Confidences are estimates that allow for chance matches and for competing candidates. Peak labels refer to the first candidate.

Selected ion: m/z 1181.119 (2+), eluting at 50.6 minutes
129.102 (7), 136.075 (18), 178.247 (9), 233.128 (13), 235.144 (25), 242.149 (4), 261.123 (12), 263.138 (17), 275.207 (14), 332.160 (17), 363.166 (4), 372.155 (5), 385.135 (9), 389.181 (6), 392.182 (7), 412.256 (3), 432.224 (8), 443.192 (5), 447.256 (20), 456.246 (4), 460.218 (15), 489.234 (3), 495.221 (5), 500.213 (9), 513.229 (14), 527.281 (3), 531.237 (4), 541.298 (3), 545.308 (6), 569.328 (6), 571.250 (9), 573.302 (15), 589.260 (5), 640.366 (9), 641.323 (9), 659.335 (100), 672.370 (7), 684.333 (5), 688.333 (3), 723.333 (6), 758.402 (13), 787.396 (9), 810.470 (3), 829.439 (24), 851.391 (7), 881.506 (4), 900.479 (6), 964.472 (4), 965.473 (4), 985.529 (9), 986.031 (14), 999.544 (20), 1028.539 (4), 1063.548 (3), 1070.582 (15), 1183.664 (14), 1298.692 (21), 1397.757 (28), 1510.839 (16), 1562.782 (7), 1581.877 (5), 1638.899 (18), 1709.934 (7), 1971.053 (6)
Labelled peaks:
mz,ion
275.207,y2
447.256,y4
659.335,y6
758.402,y7
829.439,y8
999.544,y10
1070.582,y11
1183.664,y12
1298.692,y13
1397.757,y14
1510.839,y15
1581.877,y16
1638.899,y17
1709.934,y18
985.529,y20++
263.138,b2
392.182,b3
489.234,b4
723.333,b6
851.391,b8
964.472,b9
1063.548,b10
129.102,y1-H2O
641.323,y6-H2O
527.281,y11-NH3++
235.144,a2
233.128,internal PY-CO
242.149,internal GAI
261.123,internal PY
332.160,internal PYA
363.166,internal YAGA
385.135,internal PDGD
389.181,internal PYAG
460.218,internal PYAGA
513.229,internal PDGDK
573.302,internal PYAGAI
136.075,imm Y
965.473,b9 M+1
986.031,y20++ M+1
First choice: YVEPYAGAIVDIAGIAVPDGDKK
Match probability: 0.99
Close rivals: none in contention
PTMs: none
Molecular formula: C108H169N25O34
Calculated monoisotopic mass: 2360.2264 Da
Explained intensity: 80%

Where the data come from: The sample is from Prevotella intermedia ATCC 25611 = DSM 20706. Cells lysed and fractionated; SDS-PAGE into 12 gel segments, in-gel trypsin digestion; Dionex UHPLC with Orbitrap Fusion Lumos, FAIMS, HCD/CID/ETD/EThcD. Proteolysis was carried out with trypsin. Measured on Orbitrap Fusion Lumos.